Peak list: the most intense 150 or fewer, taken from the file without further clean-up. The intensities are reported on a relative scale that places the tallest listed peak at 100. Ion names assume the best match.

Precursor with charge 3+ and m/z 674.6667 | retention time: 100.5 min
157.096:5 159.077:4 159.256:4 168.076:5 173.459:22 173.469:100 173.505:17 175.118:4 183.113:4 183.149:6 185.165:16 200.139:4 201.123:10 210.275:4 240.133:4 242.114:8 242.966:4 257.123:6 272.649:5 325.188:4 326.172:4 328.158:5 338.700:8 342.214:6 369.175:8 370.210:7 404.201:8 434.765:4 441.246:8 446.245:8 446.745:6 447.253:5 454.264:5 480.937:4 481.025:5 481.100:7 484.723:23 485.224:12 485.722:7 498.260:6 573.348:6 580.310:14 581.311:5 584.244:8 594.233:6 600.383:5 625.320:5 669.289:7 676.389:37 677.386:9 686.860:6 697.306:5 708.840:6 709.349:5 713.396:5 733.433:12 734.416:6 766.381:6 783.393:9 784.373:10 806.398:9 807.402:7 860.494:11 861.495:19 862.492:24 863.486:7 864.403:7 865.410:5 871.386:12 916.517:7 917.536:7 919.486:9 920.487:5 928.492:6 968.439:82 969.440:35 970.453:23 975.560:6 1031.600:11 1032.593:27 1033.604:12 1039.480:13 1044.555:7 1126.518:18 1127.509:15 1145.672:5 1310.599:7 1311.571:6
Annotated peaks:
y4+	584.244
y7+	871.386
y8+	968.439
y8++	484.723
y9+	1039.480
y10+	1126.518
b3+	257.123
b4+	370.210
b5+	441.246
b6+	498.260
b9+	783.393
b7-NH3+	580.310
b9-NH3+	766.381
a4+	342.214
y8++ iso1	485.224
y8++ iso2	485.722
b7-NH3+ iso1	581.311
y8+ iso1	969.440
Candidates, best first:
#1 AANLAGVGELSAPSSLFEC[Carboxymethyl]K, probability 99%
PTMs: carboxymethylation on C19 | Elemental formula: C87H140N22O31S | Theoretical neutral mass: 2020.9776 Da | Matched intensity: 29% | Cleavages seen: 10 of 19 | Measured neutral mass: 2020.978 Da | Residues the ladder does not order: A1-N3, V7-E9, S14-L16, F17-K20

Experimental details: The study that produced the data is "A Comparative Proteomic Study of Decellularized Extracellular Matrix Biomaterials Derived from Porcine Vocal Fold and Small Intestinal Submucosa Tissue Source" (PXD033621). Taxonomy: Sus scrofa. Sample conditions: material: vocal fold; treatment: decellularized. Proteolytic enzyme: trypsin. Mass spectrometer used: Orbitrap Fusion.